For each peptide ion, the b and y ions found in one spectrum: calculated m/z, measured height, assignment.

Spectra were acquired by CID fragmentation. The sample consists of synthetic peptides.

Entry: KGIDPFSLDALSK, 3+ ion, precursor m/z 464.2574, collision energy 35
733.409; 100 (y7)
533.293; 90 (y5)
511.287; 69 (b5)
414.235; 57 (b4)
367.208; 53 (y7++)
658.356; 51 (b6)
373.198; 45 (b7++)
646.377; 41 (y6)
329.682; 39 (b6++)
323.692; 37 (y6++)
622.830; 35 (b12++)
745.388; 24 (b7)
418.266; 22 (y4)
579.314; 22 (b11++)
429.740; 20 (b8++)
487.253; 18 (b9++)
234.145; 14 (y2)
522.772; 14 (b10++)
631.835; 14 (y12++)
347.229; 12 (y3)
489.269; 12 (y9++)
186.124; 8 (b2)
440.742; 8 (y8++)
603.324; 8 (y11++)
299.208; 6 (b3)
147.113; 4 (y1)
256.147; 4 (b5++)
267.150; 4 (y5++)
546.782; 4 (y10++)

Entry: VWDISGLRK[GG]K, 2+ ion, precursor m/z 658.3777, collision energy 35
802.489; 100 (y6)
458.290; 85 (y7++)
401.182; 80 (b3)
608.844; 75 (y9++)
1030.600; 60 (y8)
515.804; 52 (y8++)
715.457; 45 (y5)
915.573; 41 (y7)
601.298; 35 (b5)
545.352; 23 (y3)
286.155; 22 (b2)
401.748; 22 (y6++)
1169.643; 18 (b9)
389.251; 13 (y2)
927.505; 10 (b8)
585.325; 8 (b9++)
514.266; 6 (b4)
358.232; 4 (y5++)
771.404; 3 (b7)
464.256; 2 (b8++)
1216.680; 1 (y9)

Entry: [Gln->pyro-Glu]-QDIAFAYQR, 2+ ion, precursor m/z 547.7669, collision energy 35
537.278; 100 (y4)
411.187; 71 (b4)
466.241; 59 (y3)
629.293; 53 (b6)
558.256; 42 (b5)
684.346; 42 (y5)
340.150; 21 (b3)
792.356; 20 (b7)
303.178; 19 (y2)
755.383; 10 (y6)
434.737; 8 (y7++)
175.119; 7 (y1)
920.415; 5 (b8)
492.251; 4 (y8++)
378.195; 2 (y6++)
269.143; 1 (y4++)

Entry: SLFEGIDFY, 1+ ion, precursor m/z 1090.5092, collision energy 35
909.435; 100 (b8)
762.367; 47 (b7)
647.340; 37 (b6)
890.393; 33 (y7)
743.325; 18 (y6)
534.256; 9 (b5)
614.282; 7 (y5)
477.234; 4 (b4)
348.192; 2 (b3)
557.261; 2 (y4)

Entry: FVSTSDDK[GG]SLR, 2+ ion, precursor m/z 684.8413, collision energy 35
561.773; 100 (y9++)
1122.539; 59 (y9)
934.459; 33 (y7)
611.307; 22 (y10++)
847.427; 22 (y6)
1035.506; 19 (y8)
617.373; 15 (y4)
732.400; 15 (y5)
247.144; 12 (b2)
375.235; 12 (y3)
467.733; 11 (y7++)
752.310; 7 (b7)
334.176; 6 (b3)
518.257; 6 (y8++)
994.448; 6 (b8)
1194.564; 5 (b10)
637.283; 4 (b6)
522.256; 3 (b5)
288.203; 2 (y2)
1081.480; 2 (b9)

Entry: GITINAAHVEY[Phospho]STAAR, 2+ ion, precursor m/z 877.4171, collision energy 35
1113.472; 100 (y9)
792.364; 78 (y14++)
976.414; 62 (y8)
1184.510; 56 (y10)
741.840; 37 (y13++)
778.421; 33 (b8)
1255.547; 31 (y11)
748.303; 29 (y6)
685.298; 26 (y12++)
1369.590; 26 (y12)
1006.532; 19 (b10)
557.240; 12 (y9++)
505.273; 11 (y5)
1249.561; 10 (b11)
1579.715; 9 (b15)
439.248; 7 (b9++)
628.277; 7 (y11++)
570.325; 6 (b6)
592.758; 6 (y10++)
418.241; 5 (y4)
641.362; 5 (b7)
1508.678; 5 (b14)
317.193; 4 (y3)
625.284; 4 (b11++)
499.287; 3 (b5)
668.800; 3 (b12++)
272.160; 2 (b3)
385.245; 2 (b4)
488.710; 2 (y8++)
503.769; 2 (b10++)
790.361; 2 (b15++)
1336.593; 2 (b12)
1437.641; 2 (b13)
1482.674; 2 (y13)
754.843; 1 (b14++)

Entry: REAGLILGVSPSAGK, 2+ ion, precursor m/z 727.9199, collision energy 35
909.552; 100 (b9)
996.584; 98 (b10)
546.288; 68 (y6)
459.256; 60 (y5)
753.462; 39 (b7)
640.378; 35 (b6)
702.378; 35 (y8)
1251.706; 29 (b13)
815.462; 25 (y9)
810.483; 23 (b8)
1308.727; 16 (b14)
547.322; 14 (b11++)
1180.668; 12 (b12)
275.171; 10 (y3)
498.795; 10 (b10++)
527.294; 10 (b5)
928.546; 10 (y10)
362.203; 7 (y4)
645.357; 7 (y7)
1298.731; 4 (y14)
357.188; 3 (b3)
1169.689; 3 (y13)
286.151; 2 (b2)
405.745; 2 (b8++)
414.210; 2 (b4)
455.279; 2 (b9++)
626.356; 2 (b13++)
654.867; 2 (b14++)
1098.652; 2 (y12)
590.838; 1 (b12++)